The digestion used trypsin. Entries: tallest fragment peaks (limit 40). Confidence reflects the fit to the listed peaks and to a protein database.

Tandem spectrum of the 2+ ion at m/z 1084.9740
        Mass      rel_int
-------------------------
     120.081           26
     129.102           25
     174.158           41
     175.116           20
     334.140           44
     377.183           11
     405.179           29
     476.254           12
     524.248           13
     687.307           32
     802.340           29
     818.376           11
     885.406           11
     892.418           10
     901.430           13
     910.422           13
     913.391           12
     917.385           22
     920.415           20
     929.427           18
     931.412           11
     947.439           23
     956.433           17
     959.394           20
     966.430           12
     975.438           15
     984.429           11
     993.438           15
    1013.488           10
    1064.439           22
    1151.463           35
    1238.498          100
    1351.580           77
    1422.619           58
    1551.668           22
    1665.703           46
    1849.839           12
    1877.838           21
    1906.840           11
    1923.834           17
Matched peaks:
175.116	y1 +R
524.248	y4 +SFD
687.307	y5 +Y
802.340	y6 +D
1064.439	y8 +FD
1151.463	y9 +S
1238.498	y10 +S
1351.580	y11 +L
1422.619	y12 +A
1551.668	y13 +E
1665.703	y14 +N
334.140	b3 +FAD
405.179	b4 +A
818.376	b8
377.183	a4
120.081	immonium F
Sequences that fit:
#1 FADAVNEALSSFDDYSFDR (prob. 99%)
Modifications: none
Elemental formula: C96H133N23O35
Precursor mass error: +0.0 ppm
Intensity explained: 59%
Neutral mass: 2167.933 Da